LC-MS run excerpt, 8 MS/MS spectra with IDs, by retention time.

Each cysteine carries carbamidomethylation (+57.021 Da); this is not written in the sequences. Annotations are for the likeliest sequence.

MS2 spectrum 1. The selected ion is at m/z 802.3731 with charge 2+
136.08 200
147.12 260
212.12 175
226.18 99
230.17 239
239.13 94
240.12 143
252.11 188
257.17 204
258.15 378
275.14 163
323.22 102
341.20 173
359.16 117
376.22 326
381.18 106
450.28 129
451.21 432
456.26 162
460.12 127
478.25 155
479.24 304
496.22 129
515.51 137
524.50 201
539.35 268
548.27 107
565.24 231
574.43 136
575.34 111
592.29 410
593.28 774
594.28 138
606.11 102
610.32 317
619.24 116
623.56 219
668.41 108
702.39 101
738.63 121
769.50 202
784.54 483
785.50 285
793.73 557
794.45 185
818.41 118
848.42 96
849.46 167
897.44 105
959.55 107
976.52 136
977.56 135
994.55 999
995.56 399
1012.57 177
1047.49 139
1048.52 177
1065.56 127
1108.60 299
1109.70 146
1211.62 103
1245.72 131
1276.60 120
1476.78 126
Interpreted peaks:
m/z 147.12: y1
m/z 275.14: y2
m/z 376.22: y3
m/z 539.35: y4
m/z 668.41: y5
m/z 769.50: y6
m/z 897.44: y7
m/z 994.55: y8
m/z 1108.60: y9
m/z 1245.72: y10
m/z 623.56: y10²⁺
m/z 738.63: y12²⁺
m/z 230.17: b2
m/z 359.16: b3
m/z 496.22: b4
m/z 610.32: b5
m/z 1065.56: b9
m/z 257.17: y2-H2O
m/z 976.52: y8-H2O
m/z 212.12: b2-H2O
m/z 341.20: b3-H2O
m/z 478.25: b4-H2O
m/z 479.24: b4-NH3
m/z 592.29: b5-H2O
m/z 593.28: b5-NH3
m/z 818.41: b7-NH3
m/z 1047.49: b9-H2O
m/z 1048.52: b9-NH3
m/z 1211.62: b10-NH3
m/z 793.73: prec-H2O²⁺
m/z 136.08: Y immonium
m/z 594.28: b5-NH3 iso1
m/z 995.56: y8 iso1
m/z 1109.70: y9 iso1
Proposed peptides:
- QTEHNPQTEYTQK [high, 99%]
Mods: none
Calculated monoisotopic mass: 1602.7274 Da
Precursor mass error: +2.6 ppm
Share of listed intensity explained: 62%
Cleavages seen: 12 of 12
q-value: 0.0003
Organism: Trypanosoma brucei

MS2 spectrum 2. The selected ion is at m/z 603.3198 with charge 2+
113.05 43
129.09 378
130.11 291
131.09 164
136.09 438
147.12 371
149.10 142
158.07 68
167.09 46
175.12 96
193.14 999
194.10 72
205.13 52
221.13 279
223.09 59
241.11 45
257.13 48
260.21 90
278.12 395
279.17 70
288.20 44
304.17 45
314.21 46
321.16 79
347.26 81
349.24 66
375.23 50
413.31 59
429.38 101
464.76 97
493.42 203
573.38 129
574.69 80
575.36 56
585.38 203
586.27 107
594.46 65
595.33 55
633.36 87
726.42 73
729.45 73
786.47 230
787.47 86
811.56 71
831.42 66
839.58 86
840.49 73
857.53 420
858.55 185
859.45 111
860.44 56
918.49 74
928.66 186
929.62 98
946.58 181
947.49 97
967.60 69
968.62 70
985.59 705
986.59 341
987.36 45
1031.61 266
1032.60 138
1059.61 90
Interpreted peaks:
m/z 147.12: y1
m/z 260.21: y2
m/z 347.26: y3
m/z 573.38: y5
m/z 729.45: y6
m/z 786.47: y7
m/z 857.53: y8
m/z 429.38: y8²⁺
m/z 928.66: y9
m/z 985.59: y10
m/z 493.42: y10²⁺
m/z 221.13: b2
m/z 278.12: b3
m/z 349.24: b4
m/z 633.36: b7
m/z 859.45: b9
m/z 946.58: b10
m/z 1059.61: b11
m/z 129.09: y1-H2O
m/z 839.58: y8-H2O
m/z 967.60: y10-H2O
m/z 968.62: y10-NH3
m/z 193.14: a2
m/z 321.16: a4
m/z 831.42: a9
m/z 918.49: a10
m/z 1031.61: a11
m/z 464.76: y9²⁺ or b10-H2O²⁺
m/z 594.46: prec-H2O²⁺
m/z 136.09: Y immonium
m/z 787.47: y7 iso1
m/z 858.55: y8 iso1
m/z 860.44: b9 iso1
m/z 929.62: y9 iso1
m/z 947.49: b10 iso1
m/z 986.59: y10 iso1
Proposed peptides:
- GYGAAGRPESIK [high, 99%]
Mods: none
Calculated monoisotopic mass: 1204.6200 Da
Precursor mass error: +4.2 ppm
Share of listed intensity explained: 76%
Cleavages seen: 9 of 11
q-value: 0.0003
Organism: Trypanosoma brucei

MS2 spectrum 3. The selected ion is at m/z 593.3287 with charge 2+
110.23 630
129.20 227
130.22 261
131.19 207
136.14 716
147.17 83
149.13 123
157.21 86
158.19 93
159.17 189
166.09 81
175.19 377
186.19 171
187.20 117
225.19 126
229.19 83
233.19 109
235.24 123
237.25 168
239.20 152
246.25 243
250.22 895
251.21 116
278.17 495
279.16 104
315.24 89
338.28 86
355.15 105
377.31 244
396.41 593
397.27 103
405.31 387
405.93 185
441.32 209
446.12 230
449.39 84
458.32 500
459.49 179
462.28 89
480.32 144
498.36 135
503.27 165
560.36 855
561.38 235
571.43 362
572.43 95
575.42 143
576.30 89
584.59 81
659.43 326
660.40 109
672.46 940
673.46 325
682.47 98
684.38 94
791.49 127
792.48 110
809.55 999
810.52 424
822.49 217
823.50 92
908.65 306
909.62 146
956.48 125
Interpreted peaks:
m/z 175.19: y1
m/z 458.32: y4
m/z 571.43: y5
m/z 672.46: y6
m/z 809.55: y7
m/z 405.31: y7²⁺
m/z 908.65: y8
m/z 278.17: b2
m/z 377.31: b3
m/z 157.21: y1-H2O
m/z 158.19: y1-NH3
m/z 441.32: y4-NH3
m/z 791.49: y7-H2O
m/z 250.22: a2
m/z 584.59: prec-H2O²⁺
m/z 110.23: H immonium
m/z 136.14: Y immonium
m/z 459.49: y4 iso1
m/z 572.43: y5 iso1
m/z 673.46: y6 iso1
m/z 810.52: y7 iso1
m/z 909.62: y8 iso1
Proposed peptides:
- NYVHTLPSVR [high, 99%]
Mods: none
Calculated monoisotopic mass: 1184.6302 Da
Precursor mass error: +10.7 ppm
Share of listed intensity explained: 55%
Cleavages seen: 6 of 9
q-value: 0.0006
Organism: Trypanosoma brucei

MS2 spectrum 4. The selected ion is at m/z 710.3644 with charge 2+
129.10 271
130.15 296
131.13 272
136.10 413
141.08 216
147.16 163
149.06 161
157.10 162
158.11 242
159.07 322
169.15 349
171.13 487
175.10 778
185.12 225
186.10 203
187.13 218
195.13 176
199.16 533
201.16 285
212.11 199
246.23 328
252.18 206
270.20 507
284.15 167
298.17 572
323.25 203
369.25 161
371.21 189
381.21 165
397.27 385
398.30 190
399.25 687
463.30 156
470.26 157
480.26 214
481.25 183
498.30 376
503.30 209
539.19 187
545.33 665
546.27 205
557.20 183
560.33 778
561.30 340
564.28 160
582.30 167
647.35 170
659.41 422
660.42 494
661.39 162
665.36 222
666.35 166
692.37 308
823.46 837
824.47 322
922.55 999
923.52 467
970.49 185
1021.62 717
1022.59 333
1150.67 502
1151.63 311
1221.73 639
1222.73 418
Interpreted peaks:
m/z 175.10: y1
m/z 545.33: y4
m/z 660.42: y5
m/z 823.46: y6
m/z 922.55: y7
m/z 1021.62: y8
m/z 1150.67: y9
m/z 1221.73: y10
m/z 199.16: b2
m/z 270.20: b3
m/z 399.25: b4
m/z 498.30: b5
m/z 157.10: y1-H2O
m/z 158.11: y1-NH3
m/z 252.18: b3-H2O
m/z 381.21: b4-H2O
m/z 480.26: b5-H2O
m/z 970.49: b9-H2O
m/z 171.13: a2
m/z 371.21: a4
m/z 470.26: a5
m/z 136.10: Y immonium
m/z 546.27: y4 iso1
m/z 661.39: y5 iso1
m/z 824.47: y6 iso1
m/z 923.52: y7 iso1
m/z 1022.59: y8 iso1
m/z 1151.63: y9 iso1
m/z 1222.73: y10 iso1
Proposed peptides:
- TPAEVVYDLQER [high, 99%]
Mods: none
Calculated monoisotopic mass: 1418.7042 Da
Precursor mass error: +7.1 ppm
Share of listed intensity explained: 58%
Cleavages seen: 8 of 11
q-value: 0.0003
Organism: Trypanosoma brucei

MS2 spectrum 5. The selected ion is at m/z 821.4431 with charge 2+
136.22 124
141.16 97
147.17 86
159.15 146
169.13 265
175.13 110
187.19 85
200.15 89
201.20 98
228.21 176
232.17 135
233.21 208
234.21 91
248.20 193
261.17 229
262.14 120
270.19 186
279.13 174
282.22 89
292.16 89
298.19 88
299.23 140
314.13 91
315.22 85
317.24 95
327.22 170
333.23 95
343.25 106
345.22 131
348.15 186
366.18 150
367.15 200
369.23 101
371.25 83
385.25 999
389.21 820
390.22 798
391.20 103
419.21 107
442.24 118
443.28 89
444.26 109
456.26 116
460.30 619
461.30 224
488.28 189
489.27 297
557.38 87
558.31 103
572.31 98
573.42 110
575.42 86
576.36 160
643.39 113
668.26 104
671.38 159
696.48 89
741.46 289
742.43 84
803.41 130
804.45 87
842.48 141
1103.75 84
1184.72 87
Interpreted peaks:
m/z 147.17: y1
m/z 248.20: y2
m/z 460.30: y4
m/z 573.42: y5
m/z 741.46: y7
m/z 842.48: y8
m/z 1184.72: y11
m/z 232.17: b3
m/z 345.22: b4
m/z 572.31: b6
m/z 442.24: y4-H2O
m/z 327.22: b4-H2O
m/z 317.24: a4
m/z 461.30: y4 iso1
m/z 742.43: y7 iso1
Proposed peptides:
- SGSILNDITPALPDTK [high, 99%]
Mods: none
Calculated monoisotopic mass: 1640.8621 Da
Precursor mass error: +5.8 ppm
Share of listed intensity explained: 23%
Cleavages seen: 10 of 15
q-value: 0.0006
Organism: Trypanosoma brucei

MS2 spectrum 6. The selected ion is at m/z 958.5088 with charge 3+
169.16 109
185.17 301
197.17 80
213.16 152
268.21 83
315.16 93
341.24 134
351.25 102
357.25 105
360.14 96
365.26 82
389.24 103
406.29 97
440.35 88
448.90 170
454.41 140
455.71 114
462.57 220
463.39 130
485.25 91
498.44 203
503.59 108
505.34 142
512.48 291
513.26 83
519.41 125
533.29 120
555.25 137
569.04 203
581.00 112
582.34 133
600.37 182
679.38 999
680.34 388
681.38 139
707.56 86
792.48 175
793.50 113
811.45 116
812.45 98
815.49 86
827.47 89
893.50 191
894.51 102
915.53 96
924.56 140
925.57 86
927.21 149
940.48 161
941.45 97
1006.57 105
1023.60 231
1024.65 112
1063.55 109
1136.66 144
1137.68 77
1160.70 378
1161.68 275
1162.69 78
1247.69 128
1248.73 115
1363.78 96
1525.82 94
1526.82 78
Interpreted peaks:
m/z 365.26: y3
m/z 582.34: y5
m/z 679.38: y6
m/z 792.48: y7
m/z 893.50: y8
m/z 1006.57: y9
m/z 1063.55: y10
m/z 1160.70: y11
m/z 581.00: y11²⁺
m/z 1247.69: y12
m/z 1525.82: y14
m/z 213.16: b2
m/z 1023.60: b9
m/z 512.48: b9²⁺
m/z 1136.66: b10
m/z 569.04: b10²⁺
m/z 185.17: a2
m/z 680.34: y6 iso1
m/z 793.50: y7 iso1
m/z 894.51: y8 iso1
m/z 1024.65: b9 iso1
m/z 1161.68: y11 iso1
m/z 1248.73: y12 iso1
m/z 1526.82: y14 iso1
Proposed peptides:
- LVPVCKDPNIVLYDSPGLTLPGCFAK [high, 99%]
Mods: only the fixed ones
Calculated monoisotopic mass: 2872.4867 Da
Precursor mass error: +6.2 ppm
Share of listed intensity explained: 52%
Cleavages seen: 13 of 25
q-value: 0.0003
Organism: Trypanosoma brucei

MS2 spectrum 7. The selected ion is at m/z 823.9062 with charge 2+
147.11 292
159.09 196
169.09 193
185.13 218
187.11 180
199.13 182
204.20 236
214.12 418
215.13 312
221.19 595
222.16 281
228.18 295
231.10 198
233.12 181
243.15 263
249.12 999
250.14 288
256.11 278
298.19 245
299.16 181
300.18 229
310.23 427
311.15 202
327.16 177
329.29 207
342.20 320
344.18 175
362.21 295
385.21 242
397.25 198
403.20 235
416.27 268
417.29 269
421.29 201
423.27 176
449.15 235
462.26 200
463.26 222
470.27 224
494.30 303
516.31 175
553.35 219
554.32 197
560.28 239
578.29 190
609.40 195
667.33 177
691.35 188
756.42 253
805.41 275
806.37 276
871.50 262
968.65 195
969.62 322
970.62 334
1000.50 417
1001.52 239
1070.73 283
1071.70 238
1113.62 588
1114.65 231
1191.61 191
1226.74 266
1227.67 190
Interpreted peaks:
m/z 147.11: y1
m/z 310.23: y2
m/z 423.27: y3
m/z 494.30: y4
m/z 609.40: y5
m/z 756.42: y6
m/z 871.50: y7
m/z 1000.50: y8
m/z 1113.62: y9
m/z 1226.74: y10
m/z 421.29: b4
m/z 256.11: b3-H2O
m/z 403.20: b4-H2O
m/z 516.31: b5-H2O
m/z 1001.52: y8 iso1
m/z 1114.65: y9 iso1
m/z 1227.67: y10 iso1
Proposed peptides:
- ATTM(ox)LLEDFDALYK [high, 99%]
Mods: oxidation on M4
Calculated monoisotopic mass: 1645.7909 Da
Precursor mass error: +4.2 ppm
Share of listed intensity explained: 28%
Cleavages seen: 10 of 13
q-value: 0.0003
Organism: Trypanosoma brucei

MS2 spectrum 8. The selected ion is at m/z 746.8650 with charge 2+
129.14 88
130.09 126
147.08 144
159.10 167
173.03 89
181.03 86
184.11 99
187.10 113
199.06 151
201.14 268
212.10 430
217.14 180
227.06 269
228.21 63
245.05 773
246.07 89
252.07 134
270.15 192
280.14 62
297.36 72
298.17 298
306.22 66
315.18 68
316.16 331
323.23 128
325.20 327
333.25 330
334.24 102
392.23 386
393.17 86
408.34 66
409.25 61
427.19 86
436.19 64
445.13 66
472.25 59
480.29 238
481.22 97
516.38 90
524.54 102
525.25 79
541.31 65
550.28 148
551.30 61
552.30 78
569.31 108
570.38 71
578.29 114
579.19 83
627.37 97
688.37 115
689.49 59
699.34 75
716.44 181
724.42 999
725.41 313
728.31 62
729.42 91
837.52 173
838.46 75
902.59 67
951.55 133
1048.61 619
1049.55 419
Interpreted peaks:
m/z 147.08: y1
m/z 333.25: y2
m/z 480.29: y3
m/z 627.37: y4
m/z 724.42: y5
m/z 837.52: y6
m/z 951.55: y7
m/z 1048.61: y8
m/z 245.05: b2
m/z 316.16: b3
m/z 445.13: b4
m/z 129.14: y1-H2O
m/z 130.09: y1-NH3
m/z 315.18: y2-H2O
m/z 227.06: b2-H2O
m/z 298.17: b3-H2O
m/z 427.19: b4-H2O
m/z 217.14: a2
m/z 159.10: W immonium
m/z 481.22: y3 iso1
m/z 725.41: y5 iso1
m/z 1049.55: y8 iso1
Proposed peptides:
- EDAEPNLPFFWK [high, 99%]
Mods: none
Calculated monoisotopic mass: 1491.7034 Da
Precursor mass error: +8.0 ppm
Share of listed intensity explained: 55%
Cleavages seen: 10 of 11
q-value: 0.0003
Organism: Trypanosoma brucei

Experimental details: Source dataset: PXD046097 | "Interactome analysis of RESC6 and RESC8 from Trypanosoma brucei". Biological source: Trypanosoma brucei. The study asks how the organizer protein RESC14 shapes protein interactions within the RNA editing substrate binding complex in Trypanosoma brucei mitochondria. RESC6 and RESC8 were TurboID-tagged in a RESC14 RNAi background, biotinylated mitochondrial proteins were pulled down with streptavidin, and the parental 29-13 cells served as the negative control. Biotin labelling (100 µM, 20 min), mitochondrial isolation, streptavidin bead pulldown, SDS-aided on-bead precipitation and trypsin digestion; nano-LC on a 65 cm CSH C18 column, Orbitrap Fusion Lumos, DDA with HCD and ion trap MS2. The sample: strain: procyclic form 29-13; material: mitochondrial extract; extract: streptavidin pulldown of biotinylated proteins; genotype: RESC8-TurboID, RESC14 RNAi. Protein digestion was performed with trypsin. The mass spectrometer used was Orbitrap Fusion Lumos, with HCD as the fragmentation method. Low-resolution MS/MS; allow 0.5 m/z on fragment masses.